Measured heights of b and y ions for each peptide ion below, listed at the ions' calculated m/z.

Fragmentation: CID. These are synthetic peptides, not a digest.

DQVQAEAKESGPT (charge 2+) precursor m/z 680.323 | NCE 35
217.1183; 20 [y2]
244.0928; 33 [b2]
274.1397; 15 [y3]
343.1612; 36 [b3]
361.1718; 11 [y4]
409.6982; 5 [y8^2+]
445.2167; 3 [y9^2+]
471.2198; 18 [b4]
490.2144; 18 [y5]
500.2407; 5 [b9^2+]
509.2460; 6 [y10^2+]
542.2569; 48 [b5]
543.7567; 28 [b10^2+]
558.7802; 28 [y11^2+]
572.2675; 3 [b11^2+]
618.3093; 68 [y6]
620.7938; 74 [b12^2+]
622.8095; 19 [y12^2+]
671.2995; 99 [b6]
689.3464; 56 [y7]
742.3366; 45 [b7]
818.3890; 69 [y8]
870.4316; 14 [b8]
889.4261; 100 [y9]
999.4742; 48 [b9]
1017.4847; 71 [y10]
1086.5062; 62 [b10]
1116.5531; 32 [y11]
1143.5277; 60 [b11]

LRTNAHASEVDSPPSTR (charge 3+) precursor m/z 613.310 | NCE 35
270.1924; 3 [b2]
279.1557; 8 [y5^2+]
322.6718; 2 [y6^2+]
347.1932; 27 [b6^2+]
363.1987; 3 [y3]
371.2401; 1 [b3]
382.7117; 36 [b7^2+]
426.2278; 25 [b8^2+]
460.2514; 14 [y4]
485.2831; 4 [b4]
490.7491; 58 [b9^2+]
494.2407; 1 [y9^2+]
537.7567; 1 [y10^2+]
540.2833; 49 [b10^2+]
556.3202; 22 [b5]
557.3042; 55 [y5]
573.2753; 5 [y11^2+]
597.7968; 100 [b11^2+]
641.3127; 43 [b12^2+]
644.3362; 65 [y6]
677.3233; 2 [y13^2+]
689.8391; 9 [b13^2+]
693.3791; 21 [b6]
734.3448; 2 [y14^2+]
738.3655; 2 [b14^2+]
759.3632; 68 [y7]
764.4162; 8 [b7]
781.8815; 6 [b15^2+]
784.8686; 4 [y15^2+]
832.4053; 4 [b16^2+]
851.4482; 2 [b8]
858.4316; 31 [y8]
980.4908; 3 [b9]
987.4742; 11 [y9]
1074.5062; 18 [y10]
1079.5592; 2 [b10]
1145.5433; 7 [y11]
1281.6182; 2 [b12]
1282.6022; 2 [y12]

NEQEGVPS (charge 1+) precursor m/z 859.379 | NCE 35
244.0928; 2 [b2]
302.1711; 11 [y3]
359.1925; 19 [y4]
372.1514; 33 [b3]
488.2351; 65 [y5]
501.1940; 100 [b4]
558.2155; 87 [b5]
616.2937; 88 [y6]
657.2839; 8 [b6]
745.3363; 9 [y7]

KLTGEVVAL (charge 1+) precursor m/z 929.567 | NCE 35
343.2340; 2 [b3]
401.2758; 2 [y4]
529.2980; 14 [b5]
628.3665; 41 [b6]
688.3876; 3 [y7]
727.4349; 100 [b7]
798.4720; 98 [b8]
801.4716; 4 [y8]

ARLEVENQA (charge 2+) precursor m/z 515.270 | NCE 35
218.1135; 3 [y2]
228.1455; 3 [b2]
332.1565; 10 [y3]
341.2296; 2 [b3]
349.6952; 2 [b6^2+]
406.7167; 11 [b7^2+]
461.1991; 13 [y4]
470.2722; 100 [b4]
479.7513; 3 [y8^2+]
560.2675; 6 [y5]
569.3406; 24 [b5]
698.3832; 25 [b6]
802.3941; 3 [y7]
812.4261; 12 [b7]